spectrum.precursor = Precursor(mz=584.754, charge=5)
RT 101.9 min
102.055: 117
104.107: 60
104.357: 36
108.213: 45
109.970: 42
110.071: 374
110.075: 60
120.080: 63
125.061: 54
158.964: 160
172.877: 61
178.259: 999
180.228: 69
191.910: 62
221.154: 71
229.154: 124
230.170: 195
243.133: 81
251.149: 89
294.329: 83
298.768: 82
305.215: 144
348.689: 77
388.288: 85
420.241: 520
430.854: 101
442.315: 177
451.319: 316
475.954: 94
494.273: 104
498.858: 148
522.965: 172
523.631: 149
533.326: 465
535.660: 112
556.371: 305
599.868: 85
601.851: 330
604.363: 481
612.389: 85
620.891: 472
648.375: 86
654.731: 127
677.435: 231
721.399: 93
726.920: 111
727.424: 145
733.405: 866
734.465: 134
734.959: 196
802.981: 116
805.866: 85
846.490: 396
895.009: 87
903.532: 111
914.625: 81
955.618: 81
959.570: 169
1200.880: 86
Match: DIAEIIK(tmtpro)DIHNLEDIK(tmtpro)K(tmtpro) (confident)
Modified residues: a TMTpro tag on K7, a TMTpro tag on K16 and a TMTpro tag on K17
Intensity explained: 31%
Protein's organism: Mus musculus
Stretches of unproven order: D1-D8
Peaks accounted for: 451.32 -> y1 +K(tmtpro); 442.32 -> y2^2+ +K(tmtpro); 498.86 -> y3^2+ +I; 556.37 -> y4^2+ +D; 620.89 -> y5^2+ +E; 677.44 -> y6^2+ +L; 802.98 -> y8^2+ +HN; 535.66 -> y8^3+; 601.85 -> b8^2+; 726.92 -> b10^2+ +IH; 522.97 -> b11^3+ +N; 102.06 -> imm. E; 110.07 -> imm. H; 305.22 -> intact tag; 727.42 -> b10^2+ iso1

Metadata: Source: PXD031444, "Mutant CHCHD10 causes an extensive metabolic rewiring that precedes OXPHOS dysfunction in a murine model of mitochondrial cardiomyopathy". The sample originates from Mus musculus. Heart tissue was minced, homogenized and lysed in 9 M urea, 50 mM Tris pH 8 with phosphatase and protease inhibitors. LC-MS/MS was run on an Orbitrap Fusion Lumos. Experimental condition: material: heart. Enzyme used for proteolysis: trypsin. Instrument used: Orbitrap Fusion Lumos. Fragmentation used: HCD.